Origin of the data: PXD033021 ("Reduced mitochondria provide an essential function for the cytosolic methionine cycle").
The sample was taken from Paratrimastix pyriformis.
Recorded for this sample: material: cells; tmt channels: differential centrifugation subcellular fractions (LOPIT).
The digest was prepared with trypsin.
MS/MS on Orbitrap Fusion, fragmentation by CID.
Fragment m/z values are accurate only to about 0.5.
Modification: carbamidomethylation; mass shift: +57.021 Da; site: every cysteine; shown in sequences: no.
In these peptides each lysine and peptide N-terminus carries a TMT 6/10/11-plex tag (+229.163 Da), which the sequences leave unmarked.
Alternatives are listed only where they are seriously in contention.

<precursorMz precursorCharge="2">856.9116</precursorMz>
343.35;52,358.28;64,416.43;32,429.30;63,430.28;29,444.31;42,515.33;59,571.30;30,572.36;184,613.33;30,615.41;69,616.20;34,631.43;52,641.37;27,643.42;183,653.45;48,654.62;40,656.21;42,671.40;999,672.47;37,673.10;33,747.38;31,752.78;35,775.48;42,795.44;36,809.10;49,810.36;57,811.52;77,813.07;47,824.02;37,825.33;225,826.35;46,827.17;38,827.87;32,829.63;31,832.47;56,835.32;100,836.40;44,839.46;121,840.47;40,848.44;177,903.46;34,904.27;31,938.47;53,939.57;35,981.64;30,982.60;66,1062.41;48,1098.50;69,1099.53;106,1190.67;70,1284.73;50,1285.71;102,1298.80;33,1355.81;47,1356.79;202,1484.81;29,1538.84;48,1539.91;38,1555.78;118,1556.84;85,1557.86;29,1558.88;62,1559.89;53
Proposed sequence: QAWCGAGTGAWYR [0.90]
Mods: only the fixed ones
Theoretical neutral mass: 1711.8092 Da
Protein: Uncharacterized protein (PAPYR_10236, A0ABQ8U9A8)
Protein positions: 22-34
Measured neutral mass: 1711.809 Da
Order taken from the database: G7-Y12
Assigned peaks: 358.28 -> b1, 429.30 -> b2, 615.41 -> b3, 747.38 -> a4, 775.48 -> b4, 810.36 -> y7, 832.47 -> b5, 903.46 -> b6, 938.47 -> y9, 939.57 -> y9 13C, 1098.50 -> y10, 1284.73 -> y11, 1538.84 -> b12, 1539.91 -> b12 13C